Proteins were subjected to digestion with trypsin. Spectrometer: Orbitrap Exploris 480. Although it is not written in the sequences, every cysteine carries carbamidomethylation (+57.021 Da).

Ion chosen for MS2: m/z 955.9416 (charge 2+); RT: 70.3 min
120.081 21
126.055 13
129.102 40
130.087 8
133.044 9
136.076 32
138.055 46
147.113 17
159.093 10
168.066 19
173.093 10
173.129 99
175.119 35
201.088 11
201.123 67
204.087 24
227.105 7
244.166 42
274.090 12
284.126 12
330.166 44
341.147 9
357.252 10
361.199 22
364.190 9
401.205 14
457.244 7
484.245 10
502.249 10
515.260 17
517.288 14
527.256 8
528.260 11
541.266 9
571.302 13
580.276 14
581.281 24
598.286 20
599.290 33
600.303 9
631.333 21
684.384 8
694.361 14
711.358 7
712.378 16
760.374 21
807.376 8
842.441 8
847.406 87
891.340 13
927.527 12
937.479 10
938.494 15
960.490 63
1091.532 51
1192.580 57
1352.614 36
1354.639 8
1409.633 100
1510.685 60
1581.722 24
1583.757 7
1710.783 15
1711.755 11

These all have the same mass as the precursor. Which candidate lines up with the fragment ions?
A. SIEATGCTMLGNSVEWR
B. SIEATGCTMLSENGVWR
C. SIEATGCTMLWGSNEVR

Answer: B
Looking at matched b and y ions, we get 15 for A, 17 for B and 14 for C.

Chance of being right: 99%
Identified fragments:
  133.044 immonium C(cam)
  159.093 immonium W
  173.093 internal AT
  173.129 a2
  175.119 y1
  201.088 internal EA
  201.123 b2
  330.166 b3
  361.199 y2
  401.205 b4
  484.245 b5-H2O
  502.249 b5
  517.288 y4
  541.266 b6-H2O
  631.333 y5
  760.374 y6
  847.406 y7
  960.490 y8
  1091.532 y9
  1192.580 y10
  1352.614 y11
  1409.633 y12
  1510.685 y13
  1581.722 y14